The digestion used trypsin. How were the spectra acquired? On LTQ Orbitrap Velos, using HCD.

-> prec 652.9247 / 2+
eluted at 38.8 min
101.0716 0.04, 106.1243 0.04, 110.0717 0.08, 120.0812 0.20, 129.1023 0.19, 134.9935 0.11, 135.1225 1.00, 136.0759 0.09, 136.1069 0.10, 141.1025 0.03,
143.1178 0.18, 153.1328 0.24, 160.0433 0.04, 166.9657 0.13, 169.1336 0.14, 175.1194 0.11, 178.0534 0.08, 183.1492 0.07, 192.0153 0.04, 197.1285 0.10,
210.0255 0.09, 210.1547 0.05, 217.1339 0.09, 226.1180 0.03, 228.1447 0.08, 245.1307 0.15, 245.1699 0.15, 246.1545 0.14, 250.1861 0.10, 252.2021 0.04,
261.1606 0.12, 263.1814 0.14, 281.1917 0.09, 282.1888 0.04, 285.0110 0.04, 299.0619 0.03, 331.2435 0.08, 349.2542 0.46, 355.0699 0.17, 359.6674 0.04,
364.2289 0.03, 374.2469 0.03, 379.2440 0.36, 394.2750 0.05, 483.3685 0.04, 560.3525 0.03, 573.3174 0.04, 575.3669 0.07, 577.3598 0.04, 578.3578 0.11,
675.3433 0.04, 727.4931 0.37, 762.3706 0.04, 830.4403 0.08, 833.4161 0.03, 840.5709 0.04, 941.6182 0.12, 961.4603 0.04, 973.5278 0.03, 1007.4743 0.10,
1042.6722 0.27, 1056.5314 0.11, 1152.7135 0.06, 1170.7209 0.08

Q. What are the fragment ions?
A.
| m/z | ion |
|---|---|
| 153.1328 | y(1) |
| 252.2021 | y(2) |
| 349.2542 | y(3) |
| 483.3685 | y(4) |
| 727.4931 | y(6) |
| 840.5709 | y(7) |
| 941.6182 | y(8) |
| 1042.6722 | y(9) |
| 1170.7209 | y(10) |
| 263.1814 | b(2) |
| 364.2289 | b(3) |
| 578.3578 | b(5) |
| 1152.7135 | b(10) |
| 135.1225 | y(1)-H2O |
| 136.1069 | y(1)-NH3 |
| 331.2435 | y(3)-H2O |
| 577.3598 | y(10)-NH3(2+) |
| 245.1699 | b(2)-H2O |
| 246.1545 | b(2)-NH3 |
| 560.3525 | b(5)-H2O |
| 379.2440 | int PFK(+6.02) |
| 575.3669 | int PFK(+6.02)PV |
| 101.0716 | immonium Q |
| 120.0812 | immonium F |

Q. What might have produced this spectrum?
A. K(+6.02)QTTLPFK(+6.02)PVK(+6.02), 0.99

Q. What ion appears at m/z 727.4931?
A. The peak at m/z 727.4931 belongs to y(6), i.e. the last 6 residues (PFKPVK), charge 1+.